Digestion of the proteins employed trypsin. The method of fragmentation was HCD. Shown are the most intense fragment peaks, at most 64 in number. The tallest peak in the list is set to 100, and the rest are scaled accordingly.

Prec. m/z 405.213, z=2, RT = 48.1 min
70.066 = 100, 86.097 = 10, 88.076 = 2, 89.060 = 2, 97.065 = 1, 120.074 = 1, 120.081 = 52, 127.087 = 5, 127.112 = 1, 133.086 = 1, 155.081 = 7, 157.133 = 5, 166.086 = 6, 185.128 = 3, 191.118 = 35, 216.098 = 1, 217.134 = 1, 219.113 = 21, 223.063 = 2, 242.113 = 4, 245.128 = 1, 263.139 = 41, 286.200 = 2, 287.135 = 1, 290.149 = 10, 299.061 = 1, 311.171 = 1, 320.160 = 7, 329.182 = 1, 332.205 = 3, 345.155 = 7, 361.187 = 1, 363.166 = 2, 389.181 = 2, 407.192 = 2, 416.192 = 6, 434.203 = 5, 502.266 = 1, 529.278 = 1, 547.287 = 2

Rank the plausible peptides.
* AFAISGPF (0.99)

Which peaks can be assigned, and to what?
70.066 is P immonium, 86.097 is L/I immonium, 120.081 is F immonium, 127.087 is internal GP-CO, 155.081 is internal GP, 157.133 is internal AI-CO, 166.086 is y1, 185.128 is internal AI, 191.118 is a2, 219.113 is b2, 242.113 is internal SGP, 245.128 is y2-H2O, 263.139 is y2, 290.149 is b3, 320.160 is y3, 329.182 is internal AISG, 389.181 is y4-H2O, 407.192 is y4, 502.266 is y5-H2O, 529.278 is b6-H2O, 547.287 is b6

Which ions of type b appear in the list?
b2, b3 and b6.

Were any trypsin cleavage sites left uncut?
None.

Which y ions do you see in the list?
y1, y2, y3 and y4.